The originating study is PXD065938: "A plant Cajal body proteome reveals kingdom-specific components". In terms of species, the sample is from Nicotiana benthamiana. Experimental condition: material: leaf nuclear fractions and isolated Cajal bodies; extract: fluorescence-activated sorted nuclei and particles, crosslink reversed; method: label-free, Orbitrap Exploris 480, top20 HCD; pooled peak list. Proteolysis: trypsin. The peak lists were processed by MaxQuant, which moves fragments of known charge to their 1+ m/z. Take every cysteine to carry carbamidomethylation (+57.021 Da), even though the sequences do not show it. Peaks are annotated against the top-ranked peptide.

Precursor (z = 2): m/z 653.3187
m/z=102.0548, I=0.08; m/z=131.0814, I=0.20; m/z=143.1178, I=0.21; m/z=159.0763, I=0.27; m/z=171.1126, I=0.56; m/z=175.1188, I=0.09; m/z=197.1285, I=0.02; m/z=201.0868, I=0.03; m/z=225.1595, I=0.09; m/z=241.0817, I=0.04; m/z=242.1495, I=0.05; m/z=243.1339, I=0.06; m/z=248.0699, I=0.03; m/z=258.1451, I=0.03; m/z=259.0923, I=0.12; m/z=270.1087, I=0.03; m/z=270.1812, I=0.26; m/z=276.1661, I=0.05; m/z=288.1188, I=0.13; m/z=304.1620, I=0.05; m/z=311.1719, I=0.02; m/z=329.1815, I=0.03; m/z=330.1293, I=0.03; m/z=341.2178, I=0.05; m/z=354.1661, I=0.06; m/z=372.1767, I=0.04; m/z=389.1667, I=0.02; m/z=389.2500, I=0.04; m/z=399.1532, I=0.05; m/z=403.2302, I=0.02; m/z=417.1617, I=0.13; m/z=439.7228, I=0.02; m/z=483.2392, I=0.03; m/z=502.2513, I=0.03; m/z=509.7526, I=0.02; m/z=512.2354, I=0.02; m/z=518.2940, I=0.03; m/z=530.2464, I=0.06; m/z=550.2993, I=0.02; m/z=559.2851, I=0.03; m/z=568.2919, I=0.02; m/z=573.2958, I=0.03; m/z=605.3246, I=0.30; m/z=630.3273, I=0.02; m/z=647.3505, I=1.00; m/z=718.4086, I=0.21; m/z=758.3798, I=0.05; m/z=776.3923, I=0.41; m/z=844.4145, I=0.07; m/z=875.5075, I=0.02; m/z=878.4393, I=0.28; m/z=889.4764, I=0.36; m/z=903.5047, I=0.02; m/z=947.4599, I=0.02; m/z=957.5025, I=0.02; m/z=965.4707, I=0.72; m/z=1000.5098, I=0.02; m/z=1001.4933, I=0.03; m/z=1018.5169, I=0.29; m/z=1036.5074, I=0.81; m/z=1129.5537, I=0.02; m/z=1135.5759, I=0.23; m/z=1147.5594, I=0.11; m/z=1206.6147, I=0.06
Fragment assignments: 102.0548 Imm-E; 131.0814 a2; 159.0763 b2; 175.1188 y1; 201.0868 internal AE; 241.0817 internal EE-H2O; 243.1339 internal EL; 259.0923 internal EE; 270.1087 b3-H2O; 288.1188 b3; 304.1620 y2; 330.1293 internal AEE; 354.1661 internal EEL-H2O; 372.1767 internal EEL; 389.1667 a4; 399.1532 b4-H2O; 403.2302 y3; 417.1617 b4; 502.2513 a5; 512.2354 b5-H2O; 530.2464 b5; 550.2993 y4; 630.3273 y5-NH3; 647.3505 y5; 758.3798 y6-H2O; 776.3923 y6; 889.4764 y7; 1000.5098 y8-H2O; 1001.4933 y8-NH3; 1018.5169 y8; 1129.5537 y9-H2O; 1147.5594 y9
Top hit: SAEELEPFVER - 0.99
PTMs: none; Elemental formula: C57H88N14O21; Calculated monoisotopic mass: 1304.6248 Da; Share of listed intensity explained: 47%